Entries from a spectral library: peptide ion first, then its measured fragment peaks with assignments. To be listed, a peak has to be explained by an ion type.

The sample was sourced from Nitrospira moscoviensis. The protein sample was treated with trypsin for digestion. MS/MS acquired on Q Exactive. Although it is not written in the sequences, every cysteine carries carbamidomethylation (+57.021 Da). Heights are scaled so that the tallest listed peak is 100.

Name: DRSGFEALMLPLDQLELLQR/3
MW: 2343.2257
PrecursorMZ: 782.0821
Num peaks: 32
175.118 43 y1
183.148 46 int LP-CO
185.127 12 int AL
201.122 19 int LD-CO
211.143 18 int LP
215.139 9 int LE-CO
229.117 16 int LD
243.133 15 int LE
244.092 10 int DQ
303.175 10 y2
326.170 15 int PLD
382.171 9 b7++
416.259 11 y3
529.346 22 y4
567.310 16 int PLDQL
612.849 11 y10++
640.373 13 y5-H2O
658.387 26 y5
763.336 44 b7
771.469 18 y6
848.419 12 a8
876.416 61 b8
899.534 29 y7
979.464 22 a9
996.540 9 y8-H2O
997.540 10 y8-H2O 13C
1007.457 55 b9
1014.557 32 y8
1120.551 26 b10
1127.636 15 y9
1224.689 100 y10
1337.774 9 y11
Conf.: 99%

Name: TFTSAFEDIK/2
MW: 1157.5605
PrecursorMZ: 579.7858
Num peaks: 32
84.045 5 imm E-H2O
84.081 9 imm K-NH3
86.097 28 imm L/I
102.055 2 imm E
120.080 32 imm F
129.102 16 y1-H2O
130.086 8 y1-NH3
147.112 14 y1
171.076 4 int TS-H2O
189.086 3 int TS
191.118 2 int AF-CO
219.112 3 int AF
221.127 100 a2
231.113 2 b2-H2O
242.113 5 int TSA-H2O
242.185 2 y2-H2O
245.075 2 int ED
249.122 17 b2
260.123 4 int TSA
260.195 15 y2
277.117 3 int FE
332.157 2 b3-H2O
348.154 2 int AFE
375.220 6 y3
392.143 11 int FED
407.190 2 int FTSA
463.180 3 int AFED
504.263 5 y4
651.331 5 y5
722.363 4 y6
809.402 7 y7
910.446 12 y8
Conf.: 99%

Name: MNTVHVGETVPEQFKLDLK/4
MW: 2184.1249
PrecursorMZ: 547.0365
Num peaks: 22
229.064 10 b2-NH3
242.184 12 y2-H2O
246.090 14 b2
260.196 100 y2
270.107 11 int GET-H2O
288.116 15 int GET
338.181 20 int TVH
355.158 39 int PEQ
452.223 26 int NTVH
488.306 11 y4
502.230 18 int PEQF
504.277 10 int FKLD
559.315 47 y9++
583.264 12 b5
616.406 13 y5
630.325 17 int PEQFK
647.346 15 y17+++
743.403 16 y13-H2O++
763.474 19 y6
891.524 13 y7
1020.572 18 y8
1117.622 49 y9
Conf.: 99%

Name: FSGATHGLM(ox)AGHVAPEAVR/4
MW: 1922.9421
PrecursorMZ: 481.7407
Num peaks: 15
175.118 31 y1
207.111 45 a2
286.161 17 y5++
298.139 14 int APE
345.222 19 y3
474.266 13 y4
554.283 10 y5-NH3
571.318 100 y5
583.264 9 b6-H2O
592.965 10 y18+++
630.345 11 y13-CH4SO++
642.353 98 y6
662.345 11 y13++
741.423 62 y7
878.482 9 y8
Conf.: 99%

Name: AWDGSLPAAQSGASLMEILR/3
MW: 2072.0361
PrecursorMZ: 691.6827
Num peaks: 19
159.090 41 imm W
175.118 82 y1
230.129 48 a2
240.133 95 int PAA
258.122 55 b2
258.145 23 int GSL
368.192 36 int PAAQ
401.287 27 y3
455.226 20 int PAAQS
530.329 48 y4
612.281 25 b6-H2O
630.285 23 b6
661.368 100 y5
774.455 49 y6
861.480 81 y7
932.524 32 y8
989.539 66 y9
1076.573 99 y10
1204.630 18 y11
Conf.: 99%